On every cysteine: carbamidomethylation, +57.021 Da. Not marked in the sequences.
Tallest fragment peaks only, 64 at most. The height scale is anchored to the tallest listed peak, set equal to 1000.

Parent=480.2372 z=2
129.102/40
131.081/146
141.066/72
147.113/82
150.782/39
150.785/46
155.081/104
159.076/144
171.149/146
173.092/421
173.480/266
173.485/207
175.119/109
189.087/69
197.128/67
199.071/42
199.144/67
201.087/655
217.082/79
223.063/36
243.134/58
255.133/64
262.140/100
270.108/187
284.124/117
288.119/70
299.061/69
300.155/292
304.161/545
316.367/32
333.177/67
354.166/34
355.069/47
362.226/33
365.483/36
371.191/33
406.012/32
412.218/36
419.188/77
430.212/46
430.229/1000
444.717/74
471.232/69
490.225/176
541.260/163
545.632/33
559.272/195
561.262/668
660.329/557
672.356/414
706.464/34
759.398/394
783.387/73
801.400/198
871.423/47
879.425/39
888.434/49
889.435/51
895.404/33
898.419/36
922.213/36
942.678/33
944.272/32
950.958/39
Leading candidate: ASELEPADK
Confidence: 0.99
PTMs: none
Elemental formula: C40H66N10O17
Precursor mass error: -0.9 ppm
Intensity explained: 36%
Taxon: Chlamydomonas reinhardtii
Observed mass: 958.460 Da
What each peak is: y1-H2O = 129.10 | a2 = 131.08 | b2-H2O = 141.07 | y1 = 147.11 | b2 = 159.08 | y2 = 262.14 | b3-H2O = 270.11 | internal PAD = 284.12 | b3 = 288.12 | y3 = 333.18 | y4-H2O = 412.22 | y4 = 430.23 | y8++ = 444.72 | precursor-H2O++ = 471.23 | y5-H2O = 541.26 | y5 = 559.27 | y6 = 672.36 | y7-H2O = 783.39 | y7 = 801.40 | y8 = 888.43 | y8 iso1 = 889.44

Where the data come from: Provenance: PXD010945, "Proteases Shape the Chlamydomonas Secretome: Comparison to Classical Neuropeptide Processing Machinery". Material from Chlamydomonas reinhardtii was analysed. Sample details: material: soluble secretome of mating gametes; extract: SDS-PAGE gel slice, tryptic digest. The digest was prepared with trypsin. Acquisition: HCD on Orbitrap Fusion.